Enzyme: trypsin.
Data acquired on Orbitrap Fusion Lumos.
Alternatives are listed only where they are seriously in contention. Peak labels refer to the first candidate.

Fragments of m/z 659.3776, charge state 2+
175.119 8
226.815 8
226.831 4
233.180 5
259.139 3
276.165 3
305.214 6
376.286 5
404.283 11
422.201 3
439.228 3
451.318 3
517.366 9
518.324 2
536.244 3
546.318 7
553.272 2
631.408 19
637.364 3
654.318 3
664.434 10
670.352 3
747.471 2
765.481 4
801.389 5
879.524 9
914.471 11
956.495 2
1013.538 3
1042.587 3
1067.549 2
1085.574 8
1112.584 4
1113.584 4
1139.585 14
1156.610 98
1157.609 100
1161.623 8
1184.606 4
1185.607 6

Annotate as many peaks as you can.
175.119: y1; 259.139: y2-NH3; 276.165: y2; 305.214: whole tag; 376.286: a1; 404.283: b1; 422.201: y3-NH3; 439.228: y3; 517.366: b2; 536.244: y4-NH3; 553.272: y4; 654.318: y5; 664.434: b3; 747.471: b4-H2O; 765.481: b4; 801.389: y6; 879.524: b5; 914.471: y7; 1042.587: b6

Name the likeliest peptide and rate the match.
(tmtpro)-VLFTNYTR
Estimated confidence: very strong

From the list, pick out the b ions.
b1, b2, b3, b4, b5 and b6.

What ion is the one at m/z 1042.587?
For m/z 1042.587, the assignment is b6: the first 6 residues (VLFTNY), charge 1+.